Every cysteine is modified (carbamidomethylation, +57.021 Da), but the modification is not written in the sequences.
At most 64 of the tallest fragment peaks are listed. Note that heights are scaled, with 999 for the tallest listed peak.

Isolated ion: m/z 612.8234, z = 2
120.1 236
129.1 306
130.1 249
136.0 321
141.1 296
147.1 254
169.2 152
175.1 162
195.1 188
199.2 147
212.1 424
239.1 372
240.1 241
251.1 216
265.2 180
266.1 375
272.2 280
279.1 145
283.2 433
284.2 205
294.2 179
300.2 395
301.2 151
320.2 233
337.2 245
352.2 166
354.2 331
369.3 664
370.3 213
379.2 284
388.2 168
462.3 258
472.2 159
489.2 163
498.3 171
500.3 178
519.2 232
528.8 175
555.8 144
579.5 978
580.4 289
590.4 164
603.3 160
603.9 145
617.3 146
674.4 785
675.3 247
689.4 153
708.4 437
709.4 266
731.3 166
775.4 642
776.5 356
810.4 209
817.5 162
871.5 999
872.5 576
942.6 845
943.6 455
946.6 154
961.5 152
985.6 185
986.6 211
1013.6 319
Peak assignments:
y1 175.1
y2 272.2
y3 369.3
y5 579.5
y6 708.4
y7 871.5
y8 942.6
y9 1013.6
y10 2+ 555.8
b2 212.1
b3 283.2
b4 354.2
y3-NH3 352.2
b2-NH3 195.1
b3-H2O 265.2
b3-NH3 266.1
b4-NH3 337.2
b5-NH3 500.3
parent-H2O 2+ 603.9
imm. Y 136.0
y3 13C 370.3
y5 13C 580.4
y7 13C 872.5
y8 13C 943.6
Peptide: NPAAYEPIPPR (high, 99%)
PTMs: none
Formula: C56H85N15O16
Calculated mass: 1223.6299 Da
Precursor mass error: +1.9 ppm
Matched intensity: 49%
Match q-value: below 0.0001
Source protein: Pyruvate carboxyltransferase (Nmar_1293, A9A1L0)
Location: 317-327
Species: Nitrosopumilus maritimus
Neutral mass: 1223.632 Da

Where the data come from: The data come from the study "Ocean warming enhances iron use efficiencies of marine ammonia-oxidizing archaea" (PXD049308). Source organism: Nitrosopumilus maritimus SCM1. Sample details: strain: SCM1; material: whole cells; medium: trace metal clean medium with 1 mM ammonia. Digest: trypsin. Instrument of acquisition: Orbitrap Fusion. Expect fragment mass errors of up to 0.5 m/z.